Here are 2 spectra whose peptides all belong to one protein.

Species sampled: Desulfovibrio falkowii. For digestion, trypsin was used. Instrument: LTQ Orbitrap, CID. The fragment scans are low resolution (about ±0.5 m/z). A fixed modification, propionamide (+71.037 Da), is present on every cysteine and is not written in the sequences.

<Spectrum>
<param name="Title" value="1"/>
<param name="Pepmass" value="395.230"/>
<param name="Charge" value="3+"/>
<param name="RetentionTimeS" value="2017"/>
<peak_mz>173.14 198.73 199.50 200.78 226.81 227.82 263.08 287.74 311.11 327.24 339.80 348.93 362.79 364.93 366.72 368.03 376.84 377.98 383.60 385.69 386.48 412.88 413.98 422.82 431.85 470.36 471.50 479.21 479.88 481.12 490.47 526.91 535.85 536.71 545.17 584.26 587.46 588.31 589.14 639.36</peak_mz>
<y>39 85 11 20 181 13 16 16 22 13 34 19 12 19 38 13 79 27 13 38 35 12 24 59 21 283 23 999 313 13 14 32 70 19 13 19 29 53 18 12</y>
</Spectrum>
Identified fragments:
479.21: y8 2+
535.85: y9 2+
226.81: b2
198.73: a2
470.36: y8-H2O 2+ or y8-NH3 2+
Best candidate: LLLDKNTPNR
Chance of being right: 99%

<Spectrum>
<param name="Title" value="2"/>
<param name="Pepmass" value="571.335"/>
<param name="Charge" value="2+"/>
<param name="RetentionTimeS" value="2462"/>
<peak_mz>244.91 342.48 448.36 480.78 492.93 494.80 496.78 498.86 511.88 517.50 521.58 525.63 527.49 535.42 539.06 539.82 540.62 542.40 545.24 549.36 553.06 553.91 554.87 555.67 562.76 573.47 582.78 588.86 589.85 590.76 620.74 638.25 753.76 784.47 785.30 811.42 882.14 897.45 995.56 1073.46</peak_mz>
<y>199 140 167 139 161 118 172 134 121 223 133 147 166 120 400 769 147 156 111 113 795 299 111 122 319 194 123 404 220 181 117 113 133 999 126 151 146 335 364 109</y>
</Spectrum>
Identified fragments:
784.47: y7
897.45: y8
244.91: b2
811.42: b7
995.56: b9
785.30: y7 13C
Best candidate: PM[Oxidation]IPVKEAIK
Chance of being right: 99%

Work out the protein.
Adenylyl-sulfate reductase subunit alpha (aprA, A0ABQ0E4A1).

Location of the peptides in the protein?
PMIPVKEAIK (2-11), LLLDKNTPNR (194-203).

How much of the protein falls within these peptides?
Covered residues: 20/662 (3%).